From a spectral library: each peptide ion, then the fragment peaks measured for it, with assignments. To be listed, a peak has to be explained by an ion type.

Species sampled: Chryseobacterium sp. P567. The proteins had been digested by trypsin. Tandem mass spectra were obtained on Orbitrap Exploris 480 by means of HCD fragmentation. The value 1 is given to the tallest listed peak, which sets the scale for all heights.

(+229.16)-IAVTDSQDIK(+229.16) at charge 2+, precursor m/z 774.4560
- 230.1701 1.000 (intact tag)
- 315.2595 0.270 (a1)
- 343.2543 0.380 (b1)
- 376.2758 0.419 (y1)
- 386.2966 0.036 (a2)
- 414.2915 0.439 (b2)
- 485.3635 0.059 (a3)
- 489.3597 0.557 (y2)
- 513.3600 0.254 (b3)
- 604.3859 0.101 (y3)
- 614.4073 0.113 (b4)
- 711.4279 0.013 (b5-H2O)
- 715.4166 0.013 (y4-NH3)
- 729.4341 0.330 (b5)
- 732.4471 0.042 (y4)
- 765.4503 0.181 (precursor-H2O²⁺)
- 816.4649 0.057 (b6)
- 819.4759 0.337 (y5)
- 926.5101 0.014 (b7-H2O)
- 934.5035 0.110 (y6)
- 944.5230 0.058 (b7)
- 1017.5391 0.012 (y7-H2O)
- 1035.5513 0.268 (y7)
- 1041.5402 0.017 (b8-H2O)
- 1059.5505 0.458 (b8)
- 1134.6193 0.150 (y8)
- 1144.6418 0.023 (a9)
- 1172.6359 0.106 (b9)
- 1187.6462 0.022 (y9-H2O)
- 1205.6567 0.340 (y9)
Reliability: almost certain

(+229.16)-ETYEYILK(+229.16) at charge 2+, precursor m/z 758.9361
- 136.0755 0.053 (immonium Y)
- 230.1699 1.000 (intact tag)
- 237.1232 0.036 (internal TY-CO)
- 265.1181 0.040 (internal TY)
- 293.1127 0.046 (internal YE)
- 331.2171 0.246 (a1)
- 359.2127 0.567 (b1)
- 359.2452 0.018 (y1-NH3)
- 376.2755 0.767 (y1)
- 394.1610 0.056 (internal TYE)
- 432.2654 0.100 (a2)
- 442.2502 0.030 (b2-H2O)
- 456.1755 0.033 (internal YEY)
- 460.2603 0.342 (b2)
- 489.3594 0.689 (y2)
- 557.2229 0.041 (internal TYEY)
- 595.3281 0.122 (a3)
- 602.4433 0.366 (y3)
- 605.3132 0.045 (b3-H2O)
- 623.3233 0.241 (b3)
- 724.3714 0.163 (a4)
- 734.3553 0.016 (b4-H2O)
- 749.9310 0.261 (precursor-H2O²⁺)
- 752.3653 0.838 (b4)
- 765.5057 0.467 (y4)
- 876.5416 0.038 (y5-H2O)
- 887.4324 0.155 (a5)
- 894.5475 0.278 (y5)
- 897.4169 0.022 (b5-H2O)
- 915.4277 0.928 (b5)
- 1000.5190 0.106 (a6)
- 1010.5023 0.021 (b6-H2O)
- 1028.5120 0.687 (b6)
- 1057.6113 0.231 (y6)
- 1113.6010 0.028 (a7)
- 1140.6461 0.022 (y7-H2O)
- 1141.5963 0.339 (b7)
- 1158.6581 0.384 (y7)
Reliability: almost certain